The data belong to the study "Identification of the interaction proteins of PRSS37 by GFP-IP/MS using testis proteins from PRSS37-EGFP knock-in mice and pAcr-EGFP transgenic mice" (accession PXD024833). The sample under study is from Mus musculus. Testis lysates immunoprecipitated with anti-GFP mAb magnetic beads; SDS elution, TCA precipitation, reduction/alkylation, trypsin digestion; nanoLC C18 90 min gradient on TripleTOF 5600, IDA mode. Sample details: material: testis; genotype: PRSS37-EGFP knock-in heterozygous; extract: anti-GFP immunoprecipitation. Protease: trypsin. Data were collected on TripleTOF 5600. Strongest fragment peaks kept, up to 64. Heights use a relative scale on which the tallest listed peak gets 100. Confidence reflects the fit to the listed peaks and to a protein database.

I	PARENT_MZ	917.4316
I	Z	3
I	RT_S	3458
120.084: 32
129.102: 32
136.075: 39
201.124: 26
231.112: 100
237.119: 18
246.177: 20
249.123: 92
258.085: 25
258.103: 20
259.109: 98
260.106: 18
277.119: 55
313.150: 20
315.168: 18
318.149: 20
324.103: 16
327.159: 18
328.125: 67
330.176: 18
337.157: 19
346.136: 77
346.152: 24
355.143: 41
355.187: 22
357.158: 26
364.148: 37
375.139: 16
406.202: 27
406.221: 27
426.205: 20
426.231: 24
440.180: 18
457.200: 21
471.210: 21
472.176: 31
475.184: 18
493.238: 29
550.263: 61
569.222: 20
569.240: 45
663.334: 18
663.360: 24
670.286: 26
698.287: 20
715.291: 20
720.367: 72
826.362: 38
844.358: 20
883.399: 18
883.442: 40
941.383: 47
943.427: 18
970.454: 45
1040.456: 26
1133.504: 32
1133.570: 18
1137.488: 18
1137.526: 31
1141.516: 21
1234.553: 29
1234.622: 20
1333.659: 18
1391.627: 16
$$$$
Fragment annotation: 129.10: y(1)-H2O+; 136.08: immonium Y; 246.18: y(2)+; 249.12: a(2)+; 259.11: b(2)-H2O+; 277.12: b(2)+; 346.14: b(3)-H2O+; 355.14: internal PPC(+57.02); 357.16: internal PC(+57.02)V; 364.15: b(3)+; 406.20: y(3)+; 493.24: y(4)+; 550.26: y(5)+; 569.24: internal PPC(+57.02)VD; 663.36: y(6)+; 720.37: y(7)+; 883.44: y(8)+; 970.45: y(9)+; 1040.46: y(18)++; 1133.50: y(10)+; 1137.53: y(20)++; 1234.55: y(11)+; 1333.66: y(12)+
First choice: EFSLPPC(+57.02)VDEKDVTYSYGLGSC(+57.02)VK
ID confidence: 0.99
Next best: nothing close
Mods: carbamidomethylation on C7 and carbamidomethylation on C22
Elemental formula: C121H184N28O41S2
Theoretical neutral mass: 2749.2615 Da
Matched intensity: 50%
Backbone bonds with an ion: 15 of 23
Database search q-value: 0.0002
Precursor neutral mass: 2749.273 Da